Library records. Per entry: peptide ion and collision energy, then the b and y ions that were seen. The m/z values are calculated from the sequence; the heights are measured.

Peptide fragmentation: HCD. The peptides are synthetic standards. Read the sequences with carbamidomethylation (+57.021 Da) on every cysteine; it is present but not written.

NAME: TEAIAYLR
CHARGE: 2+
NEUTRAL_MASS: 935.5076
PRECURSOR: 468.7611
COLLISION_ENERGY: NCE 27
175.119	6 y(1)
231.098	76 b(2)
288.203	4 y(2)
302.135	44 b(3)
318.197	1 y(5)²⁺
353.716	1 y(6)²⁺
415.219	5 b(4)
418.237	1 y(7)²⁺
451.266	17 y(3)
486.256	2 b(5)
522.303	59 y(4)
635.388	32 y(5)
706.425	100 y(6)
835.467	4 y(7)

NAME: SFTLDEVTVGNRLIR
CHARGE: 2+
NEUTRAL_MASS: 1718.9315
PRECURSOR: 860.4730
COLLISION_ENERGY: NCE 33
175.119	38 y(1)
235.108	18 b(2)
288.203	3 y(2)
336.155	18 b(3)
401.287	7 y(3)
414.264	1 y(7)²⁺
449.239	1 b(4)
464.788	4 y(8)²⁺
514.322	17 y(9)²⁺
564.266	4 b(5)
578.844	100 y(10)²⁺
636.357	6 y(11)²⁺
671.431	1 y(5)
692.899	7 y(12)²⁺
693.309	4 b(6)
728.453	7 y(6)
743.423	12 y(13)²⁺
792.377	4 b(7)
816.957	4 y(14)²⁺
827.521	3 y(7)
928.569	7 y(8)
1027.637	3 y(9)
1156.680	3 y(10)
1271.707	4 y(11)
1319.659	4 b(12)
1432.743	3 b(13)
1545.827	13 b(14)

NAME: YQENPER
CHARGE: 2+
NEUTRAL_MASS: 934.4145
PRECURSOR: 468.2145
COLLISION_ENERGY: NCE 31
175.119	32 y(1)
292.129	30 b(2)
304.162	3 y(2)
386.683	4 y(6)²⁺
401.214	27 y(3)
515.257	33 y(4)
644.300	100 y(5)
772.358	26 y(6)

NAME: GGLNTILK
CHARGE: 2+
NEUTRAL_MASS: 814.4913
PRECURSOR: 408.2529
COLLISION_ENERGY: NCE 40
115.050	26 b(2)
147.113	86 y(1)
228.134	27 b(3)
260.197	100 y(2)
373.281	17 y(3)
474.329	21 y(4)
588.372	43 y(5)
701.456	4 y(6)

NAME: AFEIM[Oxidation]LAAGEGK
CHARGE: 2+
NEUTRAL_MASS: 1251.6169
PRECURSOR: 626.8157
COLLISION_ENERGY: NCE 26
147.113	5 y(1)
204.134	24 y(2)
219.113	74 b(2)
333.177	2 y(3)
348.155	62 b(3)
390.198	31 y(4)
396.700	8 y(8)²⁺
453.242	23 y(9)²⁺
461.235	50 y(5)
461.239	50 b(4)
517.763	9 y(10)²⁺
532.273	52 y(6)
591.297	14 y(11)²⁺
608.275	15 b(5)
645.357	54 y(7)
721.359	8 b(6)
792.392	100 y(8)
792.396	100 b(7)
863.433	4 b(8)
905.476	70 y(9)
920.455	2 b(9)
1034.519	67 y(10)
1049.497	4 b(10)

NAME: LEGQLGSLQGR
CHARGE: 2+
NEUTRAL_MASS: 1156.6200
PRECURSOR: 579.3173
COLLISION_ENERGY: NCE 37
175.119	36 y(1)
232.140	14 y(2)
243.134	52 b(2)
300.155	14 b(3)
360.199	15 y(3)
428.214	12 b(4)
473.283	14 y(4)
560.315	23 y(5)
617.337	100 y(6)
730.421	64 y(7)
915.501	65 y(9)
1044.543	22 y(10)

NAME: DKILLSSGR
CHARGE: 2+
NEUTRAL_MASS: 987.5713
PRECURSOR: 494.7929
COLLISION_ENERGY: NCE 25
175.119	1 y(1)
232.140	1 y(2)
244.129	42 b(2)
319.172	6 y(3)
357.213	43 b(3)
373.232	1 y(7)²⁺
406.204	33 y(4)
437.279	20 y(8)²⁺
470.297	20 b(4)
519.289	49 y(5)
583.381	10 b(5)
632.373	100 y(6)
670.413	2 b(6)
745.457	66 y(7)

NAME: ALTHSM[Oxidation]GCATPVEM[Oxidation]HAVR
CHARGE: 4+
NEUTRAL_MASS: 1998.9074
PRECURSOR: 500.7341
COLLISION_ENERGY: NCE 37
175.119	22 y(1)
185.128	18 b(2)
241.645	4 y(4)²⁺
274.187	9 y(2)
315.163	8 y(5)²⁺
318.832	16 y(8)³⁺
345.224	22 y(3)
379.684	8 y(6)²⁺
423.235	9 b(4)
429.219	16 y(7)²⁺
477.745	100 y(8)²⁺
482.283	30 y(4)
510.267	2 b(5)
528.269	14 y(9)²⁺
629.319	22 y(5)
657.302	7 b(6)
714.324	12 b(7)
758.361	58 y(6)
857.430	18 y(7)
874.355	12 b(8)
945.392	5 b(9)
954.483	30 y(8)